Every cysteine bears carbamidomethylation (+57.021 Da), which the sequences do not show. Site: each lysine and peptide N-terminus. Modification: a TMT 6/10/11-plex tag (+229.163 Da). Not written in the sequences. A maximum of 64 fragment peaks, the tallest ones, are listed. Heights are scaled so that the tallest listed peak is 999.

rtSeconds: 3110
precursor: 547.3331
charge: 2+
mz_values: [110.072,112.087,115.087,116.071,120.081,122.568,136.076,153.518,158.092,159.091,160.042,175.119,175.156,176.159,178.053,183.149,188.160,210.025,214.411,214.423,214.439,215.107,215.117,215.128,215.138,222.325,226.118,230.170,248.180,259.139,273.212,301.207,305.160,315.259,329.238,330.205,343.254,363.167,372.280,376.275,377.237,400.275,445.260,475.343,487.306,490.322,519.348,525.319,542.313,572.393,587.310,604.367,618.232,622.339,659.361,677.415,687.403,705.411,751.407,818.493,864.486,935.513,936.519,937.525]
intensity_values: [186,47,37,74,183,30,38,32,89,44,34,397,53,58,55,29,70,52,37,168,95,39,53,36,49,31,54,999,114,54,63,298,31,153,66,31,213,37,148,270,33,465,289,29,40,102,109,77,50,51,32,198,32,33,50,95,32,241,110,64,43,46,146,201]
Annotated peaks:
m/z 175.119: y1 +R
m/z 751.407: y6
m/z 343.254: b1 +I
m/z 490.322: b2 +F
m/z 604.367: b3 +N
m/z 705.411: b4 +T
m/z 818.493: b5 +L
m/z 158.092: y1-NH3
m/z 259.139: y2-NH3
m/z 587.310: y5-NH3
m/z 687.403: b4-H2O
m/z 315.259: a1
m/z 677.415: a4
m/z 363.167: internal FNT
m/z 112.087: immonium R-NH3
m/z 120.081: immonium F
m/z 230.170: cleaved tag
Peptide call: IFNTLTR (prob. 0.98)
Chemical formula: C47[13C]4H85N12[15N]O13 | Monoisotopic mass: 1092.6494 Da | Error: +2.0 ppm | Matched intensity: 43% | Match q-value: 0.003 | Stretches of unproven order: none

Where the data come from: The proteins underwent trypsin digestion.